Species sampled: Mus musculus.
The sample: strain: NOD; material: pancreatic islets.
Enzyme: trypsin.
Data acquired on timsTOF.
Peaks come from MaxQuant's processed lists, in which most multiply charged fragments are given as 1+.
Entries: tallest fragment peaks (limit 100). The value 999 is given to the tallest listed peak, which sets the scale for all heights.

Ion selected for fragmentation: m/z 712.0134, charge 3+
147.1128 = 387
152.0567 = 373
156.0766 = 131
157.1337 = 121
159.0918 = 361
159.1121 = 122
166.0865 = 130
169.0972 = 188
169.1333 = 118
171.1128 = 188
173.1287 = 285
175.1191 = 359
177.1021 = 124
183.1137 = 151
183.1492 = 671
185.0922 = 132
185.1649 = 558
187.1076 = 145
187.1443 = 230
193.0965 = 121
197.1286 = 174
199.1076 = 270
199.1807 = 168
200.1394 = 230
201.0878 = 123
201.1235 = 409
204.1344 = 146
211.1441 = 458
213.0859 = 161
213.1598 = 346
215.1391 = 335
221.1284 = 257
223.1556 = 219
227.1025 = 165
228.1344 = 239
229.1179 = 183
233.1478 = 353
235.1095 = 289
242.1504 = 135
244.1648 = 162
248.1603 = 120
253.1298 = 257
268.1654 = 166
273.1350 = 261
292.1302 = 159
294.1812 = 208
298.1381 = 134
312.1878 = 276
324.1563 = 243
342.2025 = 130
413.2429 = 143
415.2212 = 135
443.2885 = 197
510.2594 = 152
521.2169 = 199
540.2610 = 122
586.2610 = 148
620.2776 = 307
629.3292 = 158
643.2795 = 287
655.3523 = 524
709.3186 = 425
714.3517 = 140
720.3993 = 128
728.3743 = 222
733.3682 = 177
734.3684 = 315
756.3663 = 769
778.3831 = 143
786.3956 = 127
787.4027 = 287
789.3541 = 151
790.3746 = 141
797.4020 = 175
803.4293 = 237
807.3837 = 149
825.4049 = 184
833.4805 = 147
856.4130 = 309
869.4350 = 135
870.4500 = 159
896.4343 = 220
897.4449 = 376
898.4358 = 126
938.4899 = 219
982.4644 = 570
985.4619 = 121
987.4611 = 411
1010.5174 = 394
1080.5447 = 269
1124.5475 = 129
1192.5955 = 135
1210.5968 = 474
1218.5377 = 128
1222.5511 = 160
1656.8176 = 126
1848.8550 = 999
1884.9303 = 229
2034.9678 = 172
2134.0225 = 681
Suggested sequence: VSVHDEDDVSLIQELANTK, carrying a sodium ion in place of a proton (+21.982 Da) at an undetermined site
Match confidence: probable, 90%
Protein match: Carboxypeptidase B (Cpb1, B2RS76); Measured neutral mass: 2133.018 Da
Peak assignments: 147.1128 is y1, 159.1121 is a2, 169.0972 is b2-H2O, 187.1076 is b2, 248.1603 is y2, 268.1654 is b3-H2O, 734.3684 is y13²⁺, 786.3956 is y7-NH3, 790.3746 is y14-NH3²⁺, 803.4293 is y7, 856.4130 is y15²⁺, 985.4619 is b18-H2O²⁺, 1218.5377 is b11, 1848.8550 is y16, 2034.9678 is y18, 2134.0225 is precursor